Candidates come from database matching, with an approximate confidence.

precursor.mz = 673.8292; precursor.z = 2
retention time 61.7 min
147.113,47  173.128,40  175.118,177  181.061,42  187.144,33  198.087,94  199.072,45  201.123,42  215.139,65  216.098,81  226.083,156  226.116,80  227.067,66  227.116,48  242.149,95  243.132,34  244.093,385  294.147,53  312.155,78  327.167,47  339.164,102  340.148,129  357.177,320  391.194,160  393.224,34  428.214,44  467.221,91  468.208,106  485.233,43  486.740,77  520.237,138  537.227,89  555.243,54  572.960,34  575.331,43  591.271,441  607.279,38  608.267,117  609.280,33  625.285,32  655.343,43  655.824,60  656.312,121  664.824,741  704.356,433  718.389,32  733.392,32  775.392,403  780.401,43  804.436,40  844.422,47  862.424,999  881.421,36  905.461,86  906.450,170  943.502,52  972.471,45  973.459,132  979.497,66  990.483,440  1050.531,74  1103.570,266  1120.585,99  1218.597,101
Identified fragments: 175.118 is y1+ +R, 391.194 is y3+ +SE, 520.237 is y4+ +E, 591.271 is y5+ +A, 704.356 is y6+ +L, 775.392 is y7+ +A, 862.424 is y8+ +S, 990.483 is y9+ +Q, 1103.570 is y10+ +L, 1218.597 is y11+ +D, 244.093 is b2+ +QD, 357.177 is b3+ +L, 485.233 is b4+ +Q, 844.422 is y8-H2O+, 972.471 is y9-H2O+, 973.459 is y9-NH3+, 486.740 is y9-H2O++, 226.083 is b2-H2O+, 227.067 is b2-NH3+, 339.164 is b3-H2O+, 340.148 is b3-NH3+, 467.221 is b4-H2O+, 468.208 is b4-NH3+, 555.243 is b5-NH3+, 625.285 is b6-H2O+, 216.098 is a2+, 664.824 is parent-H2O++, 242.149 is LQ internal
Best hit: QDLQSALAESER
Reliability: confident, 99%
Elemental formula: C54H91N17O23
Monoisotopic mass: 1345.6474 Da
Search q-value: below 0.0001
Order taken from the database: S10-E11

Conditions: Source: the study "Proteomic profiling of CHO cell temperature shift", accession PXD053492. Sample source (organism): Cricetulus griseus. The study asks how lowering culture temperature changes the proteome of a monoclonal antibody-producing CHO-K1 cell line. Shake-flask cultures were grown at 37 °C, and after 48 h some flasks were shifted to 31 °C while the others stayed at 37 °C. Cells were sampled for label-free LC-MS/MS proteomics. Sample details: strain: CHO-K1 (monoclonal antibody producing); material: cells; medium: SFM-II; treatment: 37 °C (no shift). Digestion was done with trypsin. MS2 spectra: HCD, acquired on Orbitrap Eclipse.